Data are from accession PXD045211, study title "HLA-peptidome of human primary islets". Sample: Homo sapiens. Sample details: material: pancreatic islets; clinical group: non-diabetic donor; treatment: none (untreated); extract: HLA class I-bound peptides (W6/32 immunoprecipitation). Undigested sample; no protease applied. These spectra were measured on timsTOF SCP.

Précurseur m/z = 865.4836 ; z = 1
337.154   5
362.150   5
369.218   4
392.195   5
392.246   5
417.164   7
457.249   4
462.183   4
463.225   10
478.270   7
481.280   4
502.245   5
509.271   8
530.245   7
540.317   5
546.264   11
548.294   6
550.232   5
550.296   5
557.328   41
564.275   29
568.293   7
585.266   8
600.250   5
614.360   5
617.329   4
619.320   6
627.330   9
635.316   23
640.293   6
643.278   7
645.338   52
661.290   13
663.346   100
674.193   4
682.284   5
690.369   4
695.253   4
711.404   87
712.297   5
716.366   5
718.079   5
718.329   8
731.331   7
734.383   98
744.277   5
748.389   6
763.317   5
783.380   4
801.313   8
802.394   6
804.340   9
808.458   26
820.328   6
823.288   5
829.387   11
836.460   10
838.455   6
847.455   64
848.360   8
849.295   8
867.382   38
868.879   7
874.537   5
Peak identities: {"y6": 557.33, "y7 +G": 614.36, "y8 +P": 711.40, "y9 +P": 808.46, "b6": 463.23, "b7 +T": 564.28, "b8 +V": 663.35, "b9 +A": 734.38, "b7-H2O": 546.26, "b8-H2O": 645.34, "b9-H2O": 716.37, "p-H2O": 847.46, "internal-PGPGTV": 509.27}
Call: GPPGPGTVAL
Chance of being right: 99%
Alternatives: none
Molecular formula: C39H64N10O12; Error: +6.7 ppm; Backbone bonds with an ion: 8 of 9; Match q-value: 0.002; Protein's organism: Homo sapiens